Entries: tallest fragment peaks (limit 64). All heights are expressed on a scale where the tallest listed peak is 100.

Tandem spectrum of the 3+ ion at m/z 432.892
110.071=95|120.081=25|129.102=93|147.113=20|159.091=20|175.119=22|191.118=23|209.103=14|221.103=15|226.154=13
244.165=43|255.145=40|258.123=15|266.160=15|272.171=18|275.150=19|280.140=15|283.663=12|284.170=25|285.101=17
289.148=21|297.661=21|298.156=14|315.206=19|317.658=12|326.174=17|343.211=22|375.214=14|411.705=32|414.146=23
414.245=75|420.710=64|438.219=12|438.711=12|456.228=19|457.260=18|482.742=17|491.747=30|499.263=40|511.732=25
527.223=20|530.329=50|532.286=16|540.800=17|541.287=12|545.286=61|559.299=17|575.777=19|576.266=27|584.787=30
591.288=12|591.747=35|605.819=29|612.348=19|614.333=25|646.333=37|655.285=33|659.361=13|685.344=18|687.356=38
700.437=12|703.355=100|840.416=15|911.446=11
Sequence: KWAAHGTMAAPR (prob. 99%)
Chemical formula: C57H89N19O14S | Bonds covered: 11 of 11 | Order taken from the database: none
Annotated peaks:
  110.071 imm(H)
  159.091 imm(W)
  175.119 y1
  209.103 int AH
  255.145 y2-NH3
  258.123 int WA
  272.171 y2
  280.140 int AAH
  289.148 b5-NH3++
  297.661 b5++
  298.156 b2-NH3
  317.658 b6-NH3++
  326.174 b6++
  343.211 y3
  411.705 y8-H2O++
  414.245 y4
  420.710 y8++
  456.228 y9++
  457.260 b4
  482.742 y10-H2O++
  491.747 y10++
  545.286 y5
  575.777 y11-H2O++
  584.787 y11++
  646.333 y6
  685.344 y7-H2O
  703.355 y7
  840.416 y8
  911.446 y9

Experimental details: Sample conditions: run type: standard. Fragmentation used: HCD. Origin: chemical peptide synthesis.